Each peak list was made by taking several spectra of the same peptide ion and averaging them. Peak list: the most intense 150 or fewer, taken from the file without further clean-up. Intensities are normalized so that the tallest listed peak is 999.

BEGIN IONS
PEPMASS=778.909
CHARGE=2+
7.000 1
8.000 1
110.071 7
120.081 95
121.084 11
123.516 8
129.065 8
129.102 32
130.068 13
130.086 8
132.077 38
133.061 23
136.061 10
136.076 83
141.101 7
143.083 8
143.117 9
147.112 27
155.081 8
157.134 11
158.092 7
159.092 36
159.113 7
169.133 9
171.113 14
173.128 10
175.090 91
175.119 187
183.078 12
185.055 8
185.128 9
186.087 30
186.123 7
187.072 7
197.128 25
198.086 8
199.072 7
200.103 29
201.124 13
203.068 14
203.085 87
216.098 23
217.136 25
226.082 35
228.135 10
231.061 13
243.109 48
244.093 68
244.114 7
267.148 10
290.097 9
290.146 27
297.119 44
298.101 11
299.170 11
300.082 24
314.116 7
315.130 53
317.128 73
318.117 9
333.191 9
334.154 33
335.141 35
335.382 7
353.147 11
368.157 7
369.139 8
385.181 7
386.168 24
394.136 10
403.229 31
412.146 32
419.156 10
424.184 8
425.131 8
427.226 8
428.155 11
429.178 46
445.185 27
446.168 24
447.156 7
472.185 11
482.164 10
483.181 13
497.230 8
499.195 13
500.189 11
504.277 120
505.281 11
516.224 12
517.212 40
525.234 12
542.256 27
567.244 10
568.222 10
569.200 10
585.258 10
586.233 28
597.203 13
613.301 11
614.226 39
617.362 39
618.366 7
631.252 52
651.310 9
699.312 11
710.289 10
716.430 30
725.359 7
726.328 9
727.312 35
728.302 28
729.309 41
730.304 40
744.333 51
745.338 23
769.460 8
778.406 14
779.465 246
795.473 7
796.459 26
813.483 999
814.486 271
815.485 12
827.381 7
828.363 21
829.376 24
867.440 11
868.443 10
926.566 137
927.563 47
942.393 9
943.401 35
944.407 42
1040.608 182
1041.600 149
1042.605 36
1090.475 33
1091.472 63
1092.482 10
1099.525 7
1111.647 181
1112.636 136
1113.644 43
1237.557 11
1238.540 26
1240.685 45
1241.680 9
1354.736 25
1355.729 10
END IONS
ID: MAN[Deamidated]QANIPVITLDR (55%) or MANQAN[Deamidated]IPVITLDR (30%) or MANQ[Deamidated]ANIPVITLDR (15%)
The site of the modification is ambiguous.
Protein match: Ribose import binding protein RbsB (rbsB, P02925); Protein positions: 102-115; Protein's organism: Escherichia coli
Marked peaks (first sequence): 175.119 is y(1), 290.146 is y(2), 403.229 is y(3), 504.277 is y(4), 617.362 is y(5), 716.430 is y(6), 813.483 is y(7), 926.566 is y(8), 1040.608 is y(9), 1111.647 is y(10), 1354.736 is y(12), 203.085 is b(2), 446.168 is b(4), 517.212 is b(5), 631.252 is b(6), 744.333 is b(7), 158.092 is y(1)-17, 795.473 is y(7)-18, 796.459 is y(7)-17, 428.155 is b(4)-18, 499.195 is b(5)-18, 614.226 is b(6)-17, 726.328 is b(7)-18, 727.312 is b(7)-17, 175.090 is a(2), 169.133 is internal-PV-28, 186.087 is internal-AN, 187.072 is internal-AN[Deamidated], 197.128 is internal-PV, 200.103 is internal-QA, 216.098 is internal-N[Deamidated]Q-28, 228.135 is internal-NI, 244.093 is internal-N[Deamidated]Q, 299.170 is internal-ANI, 315.130 is internal-AN[Deamidated]Q, 386.168 is internal-AN[Deamidated]QA, 427.226 is internal-QANI, 429.178 is internal-N[Deamidated]QAN, 505.281 is y(4) iso1, 618.366 is y(5) iso1, 745.338 is b(7) iso1, 814.486 is y(7) iso1, 815.485 is y(7) iso2, 927.563 is y(8) iso1, 1041.600 is y(9) iso1, 1042.605 is y(9) iso2, 1112.636 is y(10) iso1, 1113.644 is y(10) iso2, 1355.729 is y(12) iso1

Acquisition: Taxon: Escherichia coli. Peptides were fragmented with HCD.